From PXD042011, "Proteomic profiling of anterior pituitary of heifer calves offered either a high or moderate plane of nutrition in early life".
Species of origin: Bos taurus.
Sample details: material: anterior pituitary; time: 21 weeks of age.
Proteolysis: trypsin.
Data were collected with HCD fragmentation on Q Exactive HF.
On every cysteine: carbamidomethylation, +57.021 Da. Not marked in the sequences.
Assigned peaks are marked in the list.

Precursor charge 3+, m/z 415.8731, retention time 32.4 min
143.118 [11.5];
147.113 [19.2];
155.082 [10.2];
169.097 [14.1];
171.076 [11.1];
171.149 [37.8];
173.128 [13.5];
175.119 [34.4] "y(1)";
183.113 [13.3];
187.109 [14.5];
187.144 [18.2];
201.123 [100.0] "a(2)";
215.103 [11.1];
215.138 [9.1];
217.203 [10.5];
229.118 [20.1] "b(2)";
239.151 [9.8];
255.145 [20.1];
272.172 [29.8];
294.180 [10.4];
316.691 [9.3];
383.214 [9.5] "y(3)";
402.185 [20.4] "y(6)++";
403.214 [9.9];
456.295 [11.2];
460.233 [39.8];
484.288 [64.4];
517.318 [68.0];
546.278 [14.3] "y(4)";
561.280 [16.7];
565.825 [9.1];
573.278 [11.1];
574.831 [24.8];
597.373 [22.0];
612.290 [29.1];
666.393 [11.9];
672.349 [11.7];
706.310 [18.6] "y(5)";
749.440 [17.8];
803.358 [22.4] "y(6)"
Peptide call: DLLTPCYHAR - 99%
Mods: only the fixed ones
Theoretical neutral mass: 1244.5972 Da
Error: +0.2 ppm
Explained intensity: 28%
Precursor neutral mass: 1244.597 Da
Order taken from the database: D1-L2, L3-T4, H8-A9
Probable second peptide in the scan: VRVELSTGMPR, charge 3, m/z 415.56; its peaks: 272.172 y(2), 403.214 y(3), 460.233 y(4), 484.288 b(4), 561.280 y(5), 597.373 b(5)